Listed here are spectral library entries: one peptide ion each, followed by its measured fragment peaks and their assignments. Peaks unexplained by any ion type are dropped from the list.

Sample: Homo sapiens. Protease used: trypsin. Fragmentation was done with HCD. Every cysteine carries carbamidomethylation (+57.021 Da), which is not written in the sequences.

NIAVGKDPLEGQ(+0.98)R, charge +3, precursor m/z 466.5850
143.118 = 296 (int(AV-CO))
171.113 = 183 (int(AV))
175.119 = 238 (y1)
186.123 = 254 (int(GK))
200.139 = 831 (a2)
228.134 = 385 (b2)
301.150 = 115 (int(GKD))
361.184 = 172 (y3)
490.217 = 128 (y4)
500.759 = 330 (y9++)
550.292 = 182 (y10++)
585.809 = 381 (y11++)
700.362 = 999 (y6)
815.389 = 410 (y7)
1000.510 = 284 (y9)
Chance of being right: 0.99